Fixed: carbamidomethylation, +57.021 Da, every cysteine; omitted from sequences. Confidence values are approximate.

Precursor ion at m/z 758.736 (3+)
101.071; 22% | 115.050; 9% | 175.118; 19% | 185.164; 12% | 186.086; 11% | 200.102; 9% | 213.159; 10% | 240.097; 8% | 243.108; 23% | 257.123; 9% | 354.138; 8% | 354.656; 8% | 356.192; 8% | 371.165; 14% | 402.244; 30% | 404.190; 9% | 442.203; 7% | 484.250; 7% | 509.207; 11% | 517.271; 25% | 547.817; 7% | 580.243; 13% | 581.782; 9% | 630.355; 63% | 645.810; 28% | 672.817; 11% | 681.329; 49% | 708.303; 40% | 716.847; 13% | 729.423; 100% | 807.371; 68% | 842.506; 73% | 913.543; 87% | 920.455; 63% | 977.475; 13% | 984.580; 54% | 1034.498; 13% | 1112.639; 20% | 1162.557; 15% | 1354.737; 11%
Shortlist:
1. DGAHQAQVIGGQQAAIVIDQVR (99%)
Chemical formula: C96H160N32O32; Monoisotopic mass: 2273.1876 Da; Explained intensity: 97%; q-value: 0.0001; Residues the ladder does not order: D1-Q5, Q20-V21
Peak annotations: immonium Q 101.071; internal GG 115.050; y1 175.118; internal VI-CO 185.164; internal GQ 186.086; internal QA 200.102; internal VI 213.159; internal GGQ 243.108; internal QQ 257.123; b7++ 354.656; internal IGGQ 356.192; internal GGQQ 371.165; y3 402.244; b8++ 404.190; b5 509.207; y4 517.271; y10-H2O++ 547.817; b6 580.243; b12++ 581.782; y5 630.355; b13++ 645.810; b14-NH3++ 672.817; b14++ 681.329; b7 708.303; b15++ 716.847; y6 729.423; b8 807.371; y7 842.506; y8 913.543; b9 920.455; b10 977.475; y9 984.580; b11 1034.498; y10 1112.639; b12 1162.557; y13 1354.737

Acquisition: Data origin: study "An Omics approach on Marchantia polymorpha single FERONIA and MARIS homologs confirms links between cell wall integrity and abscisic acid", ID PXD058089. Sample from Marchantia polymorpha. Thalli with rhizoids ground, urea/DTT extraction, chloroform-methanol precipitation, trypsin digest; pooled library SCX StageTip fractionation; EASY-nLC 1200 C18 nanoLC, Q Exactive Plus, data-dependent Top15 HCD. Conditions of this sample: run type: fraction series; material: thallus with rhizoids; pooled conditions: Tak-1, Tak-2, Mpfer-1, Mpmri-1; extract: strong cation exchange fractionation; fraction: SCX fraction 6. Cleavage enzyme: trypsin. Run on Q Exactive Plus, fragmented with HCD.